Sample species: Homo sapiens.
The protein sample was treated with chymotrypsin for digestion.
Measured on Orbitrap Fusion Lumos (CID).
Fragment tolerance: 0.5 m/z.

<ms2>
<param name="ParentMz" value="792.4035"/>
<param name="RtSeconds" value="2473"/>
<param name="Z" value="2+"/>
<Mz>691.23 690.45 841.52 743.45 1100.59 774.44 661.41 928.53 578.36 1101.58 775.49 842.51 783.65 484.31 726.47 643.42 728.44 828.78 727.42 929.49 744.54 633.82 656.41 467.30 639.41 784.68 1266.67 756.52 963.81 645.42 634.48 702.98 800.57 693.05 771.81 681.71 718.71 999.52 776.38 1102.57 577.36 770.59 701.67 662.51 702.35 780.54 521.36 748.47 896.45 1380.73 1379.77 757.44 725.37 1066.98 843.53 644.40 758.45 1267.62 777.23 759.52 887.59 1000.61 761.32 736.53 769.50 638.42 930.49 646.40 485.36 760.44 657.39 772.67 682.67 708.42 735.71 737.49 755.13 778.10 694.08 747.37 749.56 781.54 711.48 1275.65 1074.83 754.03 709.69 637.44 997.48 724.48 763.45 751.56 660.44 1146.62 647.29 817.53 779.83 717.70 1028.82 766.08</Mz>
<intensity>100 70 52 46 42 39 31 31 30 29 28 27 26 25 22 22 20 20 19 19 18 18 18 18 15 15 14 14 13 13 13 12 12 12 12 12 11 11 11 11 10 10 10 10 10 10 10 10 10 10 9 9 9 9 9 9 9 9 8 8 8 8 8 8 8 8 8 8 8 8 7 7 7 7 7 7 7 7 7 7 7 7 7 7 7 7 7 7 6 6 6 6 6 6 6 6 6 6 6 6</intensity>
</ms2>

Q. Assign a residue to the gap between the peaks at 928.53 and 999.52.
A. A gap of 70.99 fits alanine (A), residue mass 71.04.

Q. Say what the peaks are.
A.
| m/z | ion |
|---|---|
| 841.52 | y7 |
| 928.53 | y8 +S |
| 999.52 | y9 +A |
| 1100.59 | y10 +T |
| 484.31 | b6 |
| 656.41 | b8 +TA |
| 743.45 | b9 +S |
| 1266.67 | b14 |
| 1379.77 | b15 +I |
| 467.30 | b6-17 |
| 638.42 | b8-18 |
| 639.41 | b8-17 |
| 725.37 | b9-18 |
| 726.47 | y6-18 or b9-17 |
| 783.65 | p-18^2 |
| 485.36 | b6 13C |
| 657.39 | b8 13C |
| 842.51 | y7 13C |
| 929.49 | y8 13C |
| 1000.61 | y9 13C |
| 1101.58 | y10 13C |
| 1267.62 | b14 13C |
| 1380.73 | b15 13C |

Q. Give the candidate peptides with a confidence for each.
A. AANAGVTASPPTDLIW [secure, 99%]

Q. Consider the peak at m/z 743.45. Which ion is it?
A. For m/z 743.45, the assignment is b9: the first 9 residues (AANAGVTAS), charge 1+.

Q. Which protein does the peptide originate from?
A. Lamin-B1 (LMNB1, P20700), residues 500 to 515.

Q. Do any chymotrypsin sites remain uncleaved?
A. The missed-cleavage count is 1, with no cut after L14.

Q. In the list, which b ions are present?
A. b6, b8, b9, b14 and b15.